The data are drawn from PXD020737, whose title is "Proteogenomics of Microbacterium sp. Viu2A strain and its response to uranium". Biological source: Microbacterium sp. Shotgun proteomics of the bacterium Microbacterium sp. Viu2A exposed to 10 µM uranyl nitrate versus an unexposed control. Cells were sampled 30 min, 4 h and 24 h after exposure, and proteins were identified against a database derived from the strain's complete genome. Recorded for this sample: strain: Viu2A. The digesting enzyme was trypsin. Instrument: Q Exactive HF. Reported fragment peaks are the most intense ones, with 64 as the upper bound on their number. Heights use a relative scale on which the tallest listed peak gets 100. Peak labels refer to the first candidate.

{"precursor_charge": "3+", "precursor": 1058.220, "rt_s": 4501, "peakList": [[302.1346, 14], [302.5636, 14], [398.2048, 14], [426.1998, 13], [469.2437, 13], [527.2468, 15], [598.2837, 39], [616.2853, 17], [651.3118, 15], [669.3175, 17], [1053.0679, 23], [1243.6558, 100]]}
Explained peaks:
- y11, 1243.6558
- y20(2+), 1053.0679
- b7, 616.2853
- b5-H2O, 426.1998
- b6-H2O, 527.2468
- b7-H2O, 598.2837
- b8-H2O, 669.3175
- int(AET), 302.1346
Match: AAETATAAPAAAAPAPAPLEVSPLRGTTQPMSR
Estimated probability: 60%
Precursor neutral mass: 3171.638 Da